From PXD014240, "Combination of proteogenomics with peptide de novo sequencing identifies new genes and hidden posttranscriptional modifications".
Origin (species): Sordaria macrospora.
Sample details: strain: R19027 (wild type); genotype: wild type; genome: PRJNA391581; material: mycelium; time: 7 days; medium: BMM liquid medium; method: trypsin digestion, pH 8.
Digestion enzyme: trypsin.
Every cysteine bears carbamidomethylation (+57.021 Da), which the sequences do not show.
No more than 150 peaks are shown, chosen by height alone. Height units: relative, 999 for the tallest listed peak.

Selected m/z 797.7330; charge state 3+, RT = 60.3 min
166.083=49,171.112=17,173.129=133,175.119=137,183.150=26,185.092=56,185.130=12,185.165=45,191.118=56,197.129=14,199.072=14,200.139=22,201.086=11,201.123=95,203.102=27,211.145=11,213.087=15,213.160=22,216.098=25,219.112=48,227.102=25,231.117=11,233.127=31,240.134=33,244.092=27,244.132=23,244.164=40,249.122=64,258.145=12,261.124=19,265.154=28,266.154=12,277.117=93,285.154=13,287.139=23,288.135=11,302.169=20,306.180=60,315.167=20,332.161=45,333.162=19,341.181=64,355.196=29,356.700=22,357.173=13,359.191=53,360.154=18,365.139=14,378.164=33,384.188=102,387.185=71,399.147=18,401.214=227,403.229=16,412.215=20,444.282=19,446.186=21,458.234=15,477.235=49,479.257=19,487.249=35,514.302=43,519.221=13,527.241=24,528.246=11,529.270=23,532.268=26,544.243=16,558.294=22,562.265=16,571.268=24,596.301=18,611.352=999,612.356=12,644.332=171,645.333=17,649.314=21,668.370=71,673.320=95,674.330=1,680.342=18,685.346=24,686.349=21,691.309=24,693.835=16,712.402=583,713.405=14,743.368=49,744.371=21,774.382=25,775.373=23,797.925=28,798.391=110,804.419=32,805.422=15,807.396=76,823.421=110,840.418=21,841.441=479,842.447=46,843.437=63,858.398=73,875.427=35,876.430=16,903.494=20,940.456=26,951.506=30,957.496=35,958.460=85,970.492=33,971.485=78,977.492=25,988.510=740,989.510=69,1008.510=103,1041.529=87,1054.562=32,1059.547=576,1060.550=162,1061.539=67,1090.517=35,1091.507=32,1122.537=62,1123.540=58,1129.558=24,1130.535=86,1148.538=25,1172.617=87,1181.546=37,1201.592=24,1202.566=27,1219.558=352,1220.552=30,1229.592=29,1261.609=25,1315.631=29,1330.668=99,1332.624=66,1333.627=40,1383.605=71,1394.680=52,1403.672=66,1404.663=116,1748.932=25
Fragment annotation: 175.12 y1, 183.15 internal PL-CO, 185.09 internal TT-H2O, 185.13 internal LA, 191.12 internal AF-CO, 200.14 b2, 203.10 internal TT, 211.15 internal PL, 216.10 internal TN, 219.11 internal AF, 227.10 internal PE, 240.13 b3-NH3, 244.09 internal NE, 244.13 b5^2, 249.12 internal FE-CO, 277.12 internal FE, 287.14 y2-NH3, 288.14 internal WT, 306.18 y5^2, 341.18 b4-NH3, 356.70 y6^2, 360.15 internal FET-H2O, 378.16 internal FET, 384.19 y3-NH3, 401.21 y3, 412.22 y7-H2O^2, 446.19 internal TTNE, 487.25 b5, 514.30 y4, 611.35 y5, 612.36 y5+i, 693.84 b13-NH3^2, 712.40 y6, 713.41 y6+i, 774.38 b7, 823.42 y7-H2O, 841.44 y7, 842.45 y7+i, 858.40 b8-NH3, 875.43 b8, 876.43 b8+i, 958.46 b9-H2O, 970.49 y8-H2O, 971.49 y8-NH3, 988.51 y8, 989.51 y8+i, 1041.53 y9-H2O, 1059.55 y9, 1060.55 y9+i, 1090.52 b10, 1172.62 y10, 1219.56 b11, 1220.55 b11+i, 1315.63 b12-NH3, 1403.67 b13
Rank 1: AKGTEWTTTNELAFETPLPER (prob. 99%)
Formula: C106H163N27O36; Share of listed intensity explained: 65%; Protein match: GID complex catalytic subunit 2 (SMACR_01585, A0A8S9A0R7); Residues: 397-417; Neutral mass: 2390.177 Da
Looks chimeric with: KDLYGNIVM[Oxidation]SGGTTMYPGLSDR (3+, m/z 797.71): 644.33 y6, 804.42 b7, 807.40 y7, 903.49 b8